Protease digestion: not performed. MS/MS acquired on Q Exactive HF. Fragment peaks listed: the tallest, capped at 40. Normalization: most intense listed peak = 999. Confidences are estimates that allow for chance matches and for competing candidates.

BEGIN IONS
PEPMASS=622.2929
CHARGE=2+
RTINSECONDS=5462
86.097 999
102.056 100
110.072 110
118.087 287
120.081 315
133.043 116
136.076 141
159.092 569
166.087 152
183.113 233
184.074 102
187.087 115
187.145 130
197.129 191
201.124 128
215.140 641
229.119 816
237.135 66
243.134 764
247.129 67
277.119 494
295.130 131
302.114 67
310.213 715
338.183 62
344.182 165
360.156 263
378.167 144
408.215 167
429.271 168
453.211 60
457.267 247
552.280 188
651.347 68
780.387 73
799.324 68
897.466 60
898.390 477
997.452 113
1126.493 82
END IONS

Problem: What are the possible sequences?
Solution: GCWDSIHVVEV
Probability correct: 99%

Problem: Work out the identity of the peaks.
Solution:
86.097 imm L/I
102.056 imm E
110.072 imm H
118.087 y1
133.043 a2
159.092 imm W
229.119 y2-H2O
247.129 y2
338.183 internal-SIH
453.211 internal-DSIH
799.324 b7
897.466 y8
898.390 b8
997.452 b9
1126.493 b10

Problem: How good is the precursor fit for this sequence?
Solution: m/z calculated: 622.2924. Resulting error: +0.8 ppm.

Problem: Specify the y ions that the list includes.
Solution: y1, y2 and y8.

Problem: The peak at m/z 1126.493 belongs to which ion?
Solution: The peak at m/z 1126.493 belongs to b10, i.e. the first 10 residues (GCWDSIHVVE), charge 1+.

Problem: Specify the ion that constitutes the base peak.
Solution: m/z 86.097, ion imm L/I, the immonium ion of leucine or isoleucine.